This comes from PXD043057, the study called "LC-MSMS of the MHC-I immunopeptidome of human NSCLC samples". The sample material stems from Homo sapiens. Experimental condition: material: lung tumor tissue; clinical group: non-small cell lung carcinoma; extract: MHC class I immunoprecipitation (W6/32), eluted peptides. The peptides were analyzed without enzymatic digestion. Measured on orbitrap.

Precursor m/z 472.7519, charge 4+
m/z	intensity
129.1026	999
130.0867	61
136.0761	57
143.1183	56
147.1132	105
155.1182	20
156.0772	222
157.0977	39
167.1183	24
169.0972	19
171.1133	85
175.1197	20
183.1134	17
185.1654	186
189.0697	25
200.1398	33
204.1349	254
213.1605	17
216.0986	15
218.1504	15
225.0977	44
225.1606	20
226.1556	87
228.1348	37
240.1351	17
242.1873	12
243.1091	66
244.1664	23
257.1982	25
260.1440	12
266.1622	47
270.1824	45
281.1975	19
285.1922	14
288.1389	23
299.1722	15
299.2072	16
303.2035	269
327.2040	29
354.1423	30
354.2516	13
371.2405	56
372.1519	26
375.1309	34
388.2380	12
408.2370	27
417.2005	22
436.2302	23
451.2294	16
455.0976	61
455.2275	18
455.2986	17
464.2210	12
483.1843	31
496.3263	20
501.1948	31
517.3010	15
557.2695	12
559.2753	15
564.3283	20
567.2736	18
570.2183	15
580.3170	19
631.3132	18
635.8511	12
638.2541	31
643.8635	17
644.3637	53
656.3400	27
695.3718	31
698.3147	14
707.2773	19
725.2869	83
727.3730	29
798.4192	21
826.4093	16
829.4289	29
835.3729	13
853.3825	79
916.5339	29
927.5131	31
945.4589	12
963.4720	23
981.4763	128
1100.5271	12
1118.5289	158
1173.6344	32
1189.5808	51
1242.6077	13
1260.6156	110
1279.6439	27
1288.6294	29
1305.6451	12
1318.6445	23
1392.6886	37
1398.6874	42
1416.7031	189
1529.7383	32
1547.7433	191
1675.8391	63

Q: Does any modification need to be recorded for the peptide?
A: Nope.

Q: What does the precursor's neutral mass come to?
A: The neutral mass is 1886.978 Da, from (m/z − 1.00728) × 4.

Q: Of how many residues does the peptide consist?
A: Number of residues: 17.

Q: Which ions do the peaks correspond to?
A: 156.08 [y1 +H] | 243.11 [y2 +S] | 372.15 [y3 +E] | 501.19 [y4 +E] | 638.25 [y5 +H] | 725.29 [y6 +S] | 853.38 [y7 +K] | 981.48 [y8 +K] | 1118.53 [y9 +H] | 1189.58 [y10 +A] | 1260.62 [y11 +A] | 1416.70 [y13 +GV] | 1547.74 [y14 +M] | 1675.84 [y15 +K] | 213.16 [b2 +VI] | 225.10 [y2-H2O] | 354.14 [y3-H2O] | 483.18 [y4-H2O] | 707.28 [y6-H2O] | 835.37 [y7-H2O] | 963.47 [y8-H2O] | 1100.53 [y9-H2O] | 1242.61 [y11-H2O] | 1398.69 [y13-H2O] | 1529.74 [y14-H2O] | 185.17 [a2] | 228.13 [int GVA] | 288.14 [int MGV] | 299.17 [int GVAA] | 408.24 [int AAHK]

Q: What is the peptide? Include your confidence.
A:
#1 VIKMGVAAHKKSHEESH [99%]

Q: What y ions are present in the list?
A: y1, y2, y3, y4, y5, y6, y7, y8, y9, y10, y11, y13, y14 and y15.

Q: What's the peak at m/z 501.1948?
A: m/z 501.1948 = y4; the last 4 residues (EESH), charge 1+.